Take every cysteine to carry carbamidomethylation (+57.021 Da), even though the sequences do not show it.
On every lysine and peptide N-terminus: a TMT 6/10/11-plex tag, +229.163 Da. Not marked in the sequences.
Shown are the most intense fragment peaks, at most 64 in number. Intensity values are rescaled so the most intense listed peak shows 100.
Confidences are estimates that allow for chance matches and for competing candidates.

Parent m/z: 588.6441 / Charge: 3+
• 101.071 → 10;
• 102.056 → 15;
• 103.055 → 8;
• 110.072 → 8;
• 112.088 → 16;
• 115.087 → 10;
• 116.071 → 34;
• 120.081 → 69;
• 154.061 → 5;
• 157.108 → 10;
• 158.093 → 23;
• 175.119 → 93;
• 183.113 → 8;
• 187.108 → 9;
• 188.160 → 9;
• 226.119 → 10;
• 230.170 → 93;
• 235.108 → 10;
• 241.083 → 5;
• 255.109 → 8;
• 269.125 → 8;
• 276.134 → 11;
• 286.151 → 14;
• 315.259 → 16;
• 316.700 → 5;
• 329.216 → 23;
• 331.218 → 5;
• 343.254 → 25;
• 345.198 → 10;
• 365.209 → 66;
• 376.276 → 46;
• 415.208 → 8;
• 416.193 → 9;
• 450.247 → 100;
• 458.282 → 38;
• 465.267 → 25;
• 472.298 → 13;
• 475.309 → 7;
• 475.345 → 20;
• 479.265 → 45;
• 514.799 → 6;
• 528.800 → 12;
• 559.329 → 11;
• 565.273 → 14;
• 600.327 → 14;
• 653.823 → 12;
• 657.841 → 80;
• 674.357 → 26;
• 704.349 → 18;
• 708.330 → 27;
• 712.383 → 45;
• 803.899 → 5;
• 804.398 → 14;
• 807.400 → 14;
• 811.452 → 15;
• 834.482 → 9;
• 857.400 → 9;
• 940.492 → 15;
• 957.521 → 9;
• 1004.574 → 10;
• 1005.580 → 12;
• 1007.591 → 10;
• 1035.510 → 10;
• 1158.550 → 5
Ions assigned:
ion	m/z
y1	175.119
y3	450.247
y4	565.273
y5	708.330
y6	807.400
y8	1035.510
y10(2+)	653.823
b1	343.254
b2	458.282
b4(2+)	365.209
b6	957.521
b6(2+)	479.265
b7(2+)	528.800
b8(2+)	600.327
b9(2+)	657.841
y1-H2O	157.108
y1-NH3	158.093
y2-NH3	286.151
b4-NH3	712.383
b5-NH3	811.452
b6-NH3	940.492
a1	315.259
int. FQ	276.134
immonium Q	101.071
immonium E	102.056
immonium R-NH3	112.088
immonium F	120.081
tag ion	230.170
Best candidate: LDRDVEVE(+14.02)DFQR
Match probability: 90%
Mods: methylation on E8; Monoisotopic mass: 1762.9053 Da; Precursor error: +2.9 ppm; Intensity explained: 68%; Backbone bonds with an ion: 8 of 11; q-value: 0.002

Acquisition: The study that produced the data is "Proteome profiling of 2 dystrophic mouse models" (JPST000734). Biological source: Mus musculus. The sample: strain: C57BL/6 background; material: tibialis anterior muscle; health: mixed: healthy and Duchenne muscular dystrophy models; time: 80 weeks of age; multiplexed genotypes: wild type, mdx, mdx52 (3 mice each); fraction: IEF fraction 27. Digestion of the proteins employed trypsin. These are HCD spectra acquired on Q Exactive.